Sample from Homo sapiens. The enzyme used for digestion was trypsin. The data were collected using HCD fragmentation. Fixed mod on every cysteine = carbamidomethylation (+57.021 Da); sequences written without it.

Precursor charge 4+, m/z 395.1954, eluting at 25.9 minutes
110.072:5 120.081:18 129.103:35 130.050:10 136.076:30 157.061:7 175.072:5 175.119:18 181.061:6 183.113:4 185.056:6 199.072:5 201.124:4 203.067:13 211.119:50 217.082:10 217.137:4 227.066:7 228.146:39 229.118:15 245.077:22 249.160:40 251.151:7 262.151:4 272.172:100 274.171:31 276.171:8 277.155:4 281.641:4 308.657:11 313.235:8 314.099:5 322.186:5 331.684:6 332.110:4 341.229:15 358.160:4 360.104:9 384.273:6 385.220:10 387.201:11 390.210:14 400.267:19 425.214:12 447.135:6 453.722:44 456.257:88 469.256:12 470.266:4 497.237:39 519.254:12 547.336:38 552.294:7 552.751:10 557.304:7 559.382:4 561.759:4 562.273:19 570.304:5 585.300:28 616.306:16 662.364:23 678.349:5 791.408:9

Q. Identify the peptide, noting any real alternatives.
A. ARLDQ[Deamidated]SDEDFKPR [confident, 99%]

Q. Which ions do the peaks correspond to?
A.
272.172  y2
456.257  b4
211.119  b2-NH3
453.722  y7^2
497.237  y8^2
228.146  b2
547.336  y4
274.171  y4^2
585.300  b5
662.364  y5
245.077  int(DQ[Deamidated])
400.267  y3
120.081  imm F
175.119  y1
341.229  b3
229.118  int(LD)
203.067  int(SD)
387.201  y6-H2O^2
385.220  int(RLD)
552.751  y9-H2O^2
217.082  int(Q[Deamidated]S)
791.408  y6
360.104  int(DED)
276.171  int(FK)
313.235  a3
557.304  a5
185.056  int(SD-H2O)
331.684  y5^2
447.135  int(DQ[Deamidated]SD)
175.072  int(SD-CO)
314.099  int(DQ[Deamidated]S-H2O)
199.072  int(Q[Deamidated]S-H2O)
561.759  y9^2
358.160  int(LDQ[Deamidated])
201.124  int(LD-CO)
332.110  int(DQ[Deamidated]S)

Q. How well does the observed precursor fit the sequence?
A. The expected m/z is 395.1943, making the error +2.7 ppm.

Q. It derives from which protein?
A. Chondroitin sulfate glucuronyltransferase (CHPF2, Q9P2E5), residues 59 to 71.

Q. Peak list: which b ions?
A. b2, b3, b4 and b5.